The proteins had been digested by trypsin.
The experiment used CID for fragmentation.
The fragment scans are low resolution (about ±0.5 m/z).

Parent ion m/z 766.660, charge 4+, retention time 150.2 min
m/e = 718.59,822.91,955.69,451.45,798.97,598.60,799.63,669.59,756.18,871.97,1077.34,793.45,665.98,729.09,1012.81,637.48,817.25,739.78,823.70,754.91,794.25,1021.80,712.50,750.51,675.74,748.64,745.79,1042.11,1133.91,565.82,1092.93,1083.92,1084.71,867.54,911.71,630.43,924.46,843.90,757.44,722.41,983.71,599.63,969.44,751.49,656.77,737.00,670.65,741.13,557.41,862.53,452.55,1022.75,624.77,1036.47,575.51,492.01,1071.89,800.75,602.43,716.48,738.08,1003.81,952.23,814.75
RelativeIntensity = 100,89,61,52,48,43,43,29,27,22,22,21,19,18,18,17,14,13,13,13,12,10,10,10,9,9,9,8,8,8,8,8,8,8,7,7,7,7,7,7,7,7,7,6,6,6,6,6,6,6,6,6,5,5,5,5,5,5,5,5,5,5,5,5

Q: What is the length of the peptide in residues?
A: The peptide has 18 residues.

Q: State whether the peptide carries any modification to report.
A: Yes. Mods: a TMTpro tag on the N-terminus, a TMTpro tag on K11 and a TMTpro tag on K18.

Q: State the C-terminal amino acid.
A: Lysine (K)

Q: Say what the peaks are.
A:
451.45: y1
598.60: y2
669.59: y3
911.71: y5
983.71: b6
665.98: b9^2
739.78: b10^2
955.69: b11^2
1012.81: b12^2
1077.34: b13^2
1133.91: b14^2
452.55: y1 iso1
599.63: y2 iso1
670.65: y3 iso1

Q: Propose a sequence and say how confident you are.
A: (tmtpro)-AEEEGYFEAFK(tmtpro)NELEAFK(tmtpro) (prob. 99%)

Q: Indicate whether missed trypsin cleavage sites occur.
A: Cleavage was missed after K11, for a total of 1.

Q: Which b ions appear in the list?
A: b6, b9, b10, b11, b12, b13 and b14.

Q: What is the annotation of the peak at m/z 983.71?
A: The peak at m/z 983.71 is assigned to b6, which represents the first 6 residues (AEEEGY), charge 1+.